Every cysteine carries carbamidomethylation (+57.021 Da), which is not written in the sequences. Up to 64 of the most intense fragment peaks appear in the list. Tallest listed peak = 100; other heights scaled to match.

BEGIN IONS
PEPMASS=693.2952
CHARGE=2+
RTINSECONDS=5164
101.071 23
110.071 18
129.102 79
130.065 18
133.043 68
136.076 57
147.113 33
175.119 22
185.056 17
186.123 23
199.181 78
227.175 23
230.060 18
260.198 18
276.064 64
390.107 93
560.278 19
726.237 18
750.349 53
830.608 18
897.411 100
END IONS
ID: CDNVFCSGADLK (confidence 0.99)
Mods: only the fixed ones | Molecular formula: C56H88N16O21S2 | Theoretical neutral mass: 1384.5751 Da | Mass error: +0.5 ppm | Bond coverage: 6 of 11 | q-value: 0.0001 | Protein match: Enoyl-CoA hydratase, mitochondrial (ech-5, O45106) | Location: 86-97 | Precursor neutral mass: 1384.576 Da | Stretches of unproven order: C1-D2, C6-D10
Marked peaks: 147.113 y1 | 260.198 y2 | 750.349 y7 | 897.411 y8 | 276.064 b2 | 390.107 b3 | 129.102 y1-18 | 133.043 a1

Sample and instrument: Sample organism: Caenorhabditis elegans. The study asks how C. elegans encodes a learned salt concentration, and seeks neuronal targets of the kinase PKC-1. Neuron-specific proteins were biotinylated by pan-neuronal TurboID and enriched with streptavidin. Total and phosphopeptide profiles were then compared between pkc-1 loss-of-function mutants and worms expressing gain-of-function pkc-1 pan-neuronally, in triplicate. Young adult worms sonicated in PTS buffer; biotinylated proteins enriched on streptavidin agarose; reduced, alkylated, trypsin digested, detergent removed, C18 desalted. Experimental condition: material: whole animals, neuronal proteins labelled by TurboID; genotype: pkc-1(nj3) loss of function; pan-neuronal TurboID; time: young adult; extract: streptavidin-enriched proteins, total peptides. Protease used: trypsin. Setup: Q Exactive HF, HCD.